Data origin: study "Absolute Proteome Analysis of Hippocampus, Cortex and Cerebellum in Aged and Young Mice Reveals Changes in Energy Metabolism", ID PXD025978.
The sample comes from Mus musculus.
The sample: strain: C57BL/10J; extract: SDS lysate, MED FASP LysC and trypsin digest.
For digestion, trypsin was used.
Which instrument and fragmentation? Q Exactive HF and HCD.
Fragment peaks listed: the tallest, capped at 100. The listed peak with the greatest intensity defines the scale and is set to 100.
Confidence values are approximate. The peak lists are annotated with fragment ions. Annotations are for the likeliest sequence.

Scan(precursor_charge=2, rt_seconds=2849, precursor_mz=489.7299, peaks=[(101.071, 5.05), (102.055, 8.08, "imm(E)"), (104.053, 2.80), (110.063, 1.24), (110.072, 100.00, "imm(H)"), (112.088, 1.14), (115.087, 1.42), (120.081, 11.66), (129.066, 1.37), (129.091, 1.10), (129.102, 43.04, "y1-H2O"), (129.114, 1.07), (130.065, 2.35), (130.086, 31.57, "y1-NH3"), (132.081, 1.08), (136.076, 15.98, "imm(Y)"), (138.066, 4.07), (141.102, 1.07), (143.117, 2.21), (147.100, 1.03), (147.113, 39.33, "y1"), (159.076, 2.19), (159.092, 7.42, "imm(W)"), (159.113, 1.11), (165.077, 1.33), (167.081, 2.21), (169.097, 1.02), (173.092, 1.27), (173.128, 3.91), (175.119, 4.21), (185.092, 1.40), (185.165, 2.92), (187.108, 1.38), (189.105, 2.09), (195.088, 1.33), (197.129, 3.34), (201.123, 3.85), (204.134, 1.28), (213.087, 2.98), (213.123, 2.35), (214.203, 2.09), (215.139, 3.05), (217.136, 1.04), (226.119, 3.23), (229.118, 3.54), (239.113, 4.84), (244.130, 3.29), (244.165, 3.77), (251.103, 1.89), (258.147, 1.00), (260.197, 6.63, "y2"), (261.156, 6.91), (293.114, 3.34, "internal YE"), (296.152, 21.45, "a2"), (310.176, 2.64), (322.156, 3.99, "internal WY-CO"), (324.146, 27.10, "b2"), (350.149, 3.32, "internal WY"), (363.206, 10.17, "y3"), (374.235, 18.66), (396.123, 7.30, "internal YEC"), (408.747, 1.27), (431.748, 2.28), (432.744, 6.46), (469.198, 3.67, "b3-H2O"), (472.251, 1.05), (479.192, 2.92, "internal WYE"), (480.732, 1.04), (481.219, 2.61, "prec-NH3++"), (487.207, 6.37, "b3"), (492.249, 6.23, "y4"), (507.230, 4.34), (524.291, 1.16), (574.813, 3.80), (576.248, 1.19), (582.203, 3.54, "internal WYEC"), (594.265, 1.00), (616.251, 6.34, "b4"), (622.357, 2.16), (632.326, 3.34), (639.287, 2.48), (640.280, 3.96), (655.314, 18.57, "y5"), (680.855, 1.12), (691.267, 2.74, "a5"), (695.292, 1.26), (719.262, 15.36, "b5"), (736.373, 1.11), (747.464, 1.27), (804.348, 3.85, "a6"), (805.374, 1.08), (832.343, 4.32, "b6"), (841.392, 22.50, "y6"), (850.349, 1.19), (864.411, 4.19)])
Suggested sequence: HWYECLK
Assignment confidence: 0.99
Also possible: none in contention
Modifications: none
Formula: C46H63N11O11S
Calculated monoisotopic mass: 977.4429 Da
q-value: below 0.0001
Protein match: Rabphilin-3A (Rph3a, P47708)
Location: 654-660
Order taken from the database: none